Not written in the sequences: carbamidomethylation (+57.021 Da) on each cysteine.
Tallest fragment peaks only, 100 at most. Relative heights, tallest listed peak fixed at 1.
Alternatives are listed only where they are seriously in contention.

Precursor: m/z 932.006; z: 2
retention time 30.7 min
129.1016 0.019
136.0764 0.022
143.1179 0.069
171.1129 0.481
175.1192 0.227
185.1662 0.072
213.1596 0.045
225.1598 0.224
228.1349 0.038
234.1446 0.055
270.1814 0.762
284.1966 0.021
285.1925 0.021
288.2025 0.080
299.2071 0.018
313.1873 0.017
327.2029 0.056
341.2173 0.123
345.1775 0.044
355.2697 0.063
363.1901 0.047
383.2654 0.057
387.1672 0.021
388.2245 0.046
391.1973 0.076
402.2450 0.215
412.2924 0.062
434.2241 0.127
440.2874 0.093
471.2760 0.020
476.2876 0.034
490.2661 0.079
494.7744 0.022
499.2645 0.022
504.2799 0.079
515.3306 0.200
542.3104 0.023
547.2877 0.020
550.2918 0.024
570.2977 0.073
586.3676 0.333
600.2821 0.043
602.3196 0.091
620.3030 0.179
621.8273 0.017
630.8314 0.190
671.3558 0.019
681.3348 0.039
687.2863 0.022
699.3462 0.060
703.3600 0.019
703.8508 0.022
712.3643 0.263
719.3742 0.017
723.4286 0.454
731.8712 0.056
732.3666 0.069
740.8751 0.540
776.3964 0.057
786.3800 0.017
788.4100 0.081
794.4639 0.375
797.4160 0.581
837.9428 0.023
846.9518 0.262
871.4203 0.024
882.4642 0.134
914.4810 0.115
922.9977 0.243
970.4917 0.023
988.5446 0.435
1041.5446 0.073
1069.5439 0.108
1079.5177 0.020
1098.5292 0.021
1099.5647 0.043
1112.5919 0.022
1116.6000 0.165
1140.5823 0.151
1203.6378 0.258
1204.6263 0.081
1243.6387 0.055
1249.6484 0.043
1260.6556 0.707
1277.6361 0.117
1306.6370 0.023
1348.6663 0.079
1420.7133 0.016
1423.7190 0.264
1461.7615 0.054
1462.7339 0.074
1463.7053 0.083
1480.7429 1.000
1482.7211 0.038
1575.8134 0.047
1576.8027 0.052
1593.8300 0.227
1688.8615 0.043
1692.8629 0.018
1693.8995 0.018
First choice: VAVIGYGSQGHAHALNLR (99%)
Explained intensity: 85%
Bonds covered: 16 of 17
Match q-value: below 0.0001
Protein: Ketol-acid reductoisomerase (NADP(+)) (ilvC, Q0RDI8)
Residues: 20-37
Taxon: Frankia alni
Observed mass: 1861.997 Da
Annotated peaks:
175.1192  y1
288.2025  y2
402.2450  y3
515.3306  y4
586.3676  y5
723.4286  y6
794.4639  y7
988.5446  y9
494.7744  y9++
1116.6000  y10
1203.6378  y11
602.3196  y11++
1260.6556  y12
630.8314  y12++
1423.7190  y13
712.3643  y13++
1480.7429  y14
740.8751  y14++
1593.8300  y15
797.4160  y15++
846.9518  y16++
882.4642  y17++
171.1129  b2
270.1814  b3
383.2654  b4
440.2874  b5
1069.5439  b11
1140.5823  b12
1277.6361  b13
1348.6663  b14
1461.7615  b15
1575.8134  b16
788.4100  b16++
550.2918  y10-NH3++
1243.6387  y12-NH3
621.8273  y12-H2O++
703.3600  y13-H2O++
703.8508  y13-NH3++
1462.7339  y14-H2O
1463.7053  y14-NH3
731.8712  y14-H2O++
732.3666  y14-NH3++
1576.8027  y15-NH3
837.9428  y16-H2O++
914.4810  b10-H2O
143.1179  a2
355.2697  a4
412.2924  a5
1041.5446  a11
1112.5919  a12
1249.6484  a13
922.9977  parent-H2O++
185.1662  internal VI-CO
213.1596  internal VI
228.1349  internal LN
284.1966  internal AVI
341.2173  internal LNL
391.1973  internal IGYG
136.0764  Imm-Y

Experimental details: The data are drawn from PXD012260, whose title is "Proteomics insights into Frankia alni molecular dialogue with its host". The sample derives from Frankia alni ACN14a. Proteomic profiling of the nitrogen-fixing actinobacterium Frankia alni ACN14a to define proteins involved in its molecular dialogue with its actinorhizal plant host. Experimental condition: strain: ACN14a. Cleaved with trypsin. Mass spectrometer: Q Exactive.